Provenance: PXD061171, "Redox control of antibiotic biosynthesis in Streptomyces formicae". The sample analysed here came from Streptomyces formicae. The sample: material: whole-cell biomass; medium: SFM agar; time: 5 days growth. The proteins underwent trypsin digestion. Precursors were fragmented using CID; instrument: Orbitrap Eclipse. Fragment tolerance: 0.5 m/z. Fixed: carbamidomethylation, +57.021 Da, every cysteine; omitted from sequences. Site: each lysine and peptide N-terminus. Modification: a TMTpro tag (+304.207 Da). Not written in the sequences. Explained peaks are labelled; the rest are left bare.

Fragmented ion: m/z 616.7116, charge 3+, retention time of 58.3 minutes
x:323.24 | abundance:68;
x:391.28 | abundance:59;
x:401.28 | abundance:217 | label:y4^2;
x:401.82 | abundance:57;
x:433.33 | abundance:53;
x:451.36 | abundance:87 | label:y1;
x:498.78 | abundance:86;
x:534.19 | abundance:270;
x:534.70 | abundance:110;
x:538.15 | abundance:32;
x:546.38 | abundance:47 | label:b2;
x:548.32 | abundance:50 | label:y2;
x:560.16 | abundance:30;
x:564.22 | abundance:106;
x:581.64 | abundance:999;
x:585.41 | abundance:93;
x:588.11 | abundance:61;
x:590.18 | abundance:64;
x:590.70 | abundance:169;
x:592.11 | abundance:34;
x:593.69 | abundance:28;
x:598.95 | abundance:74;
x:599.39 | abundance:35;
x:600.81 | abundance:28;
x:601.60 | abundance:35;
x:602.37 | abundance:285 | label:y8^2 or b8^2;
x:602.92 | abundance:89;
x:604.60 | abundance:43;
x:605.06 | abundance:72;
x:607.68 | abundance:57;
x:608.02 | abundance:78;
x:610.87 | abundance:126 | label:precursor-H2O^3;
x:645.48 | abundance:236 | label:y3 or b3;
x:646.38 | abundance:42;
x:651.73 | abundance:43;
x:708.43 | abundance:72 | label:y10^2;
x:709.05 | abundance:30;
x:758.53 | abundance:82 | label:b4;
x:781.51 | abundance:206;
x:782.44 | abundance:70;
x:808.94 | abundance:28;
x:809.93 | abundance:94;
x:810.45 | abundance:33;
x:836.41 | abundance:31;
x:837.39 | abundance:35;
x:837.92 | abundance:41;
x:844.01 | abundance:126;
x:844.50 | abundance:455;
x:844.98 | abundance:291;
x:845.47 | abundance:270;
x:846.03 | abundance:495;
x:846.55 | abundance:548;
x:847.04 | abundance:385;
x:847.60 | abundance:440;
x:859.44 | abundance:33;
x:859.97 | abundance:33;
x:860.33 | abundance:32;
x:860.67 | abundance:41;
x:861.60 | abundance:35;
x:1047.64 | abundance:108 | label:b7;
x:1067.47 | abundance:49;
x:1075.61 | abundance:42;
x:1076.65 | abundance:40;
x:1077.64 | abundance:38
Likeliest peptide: QIVLSSDRPPK [99%]
Modified residues: only the fixed ones; Formula: C70[13C]14H144N18[15N]4O23; Explained intensity: 16%; Backbone bonds with an ion: 6 of 10; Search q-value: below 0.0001; Source protein: Chromosomal replication initiator protein DnaA (dnaA, A0A291QBA1); Protein positions: 392-402; Organism: Streptomyces formicae; Stretches of unproven order: V3-L4, S5-D7, R8-P9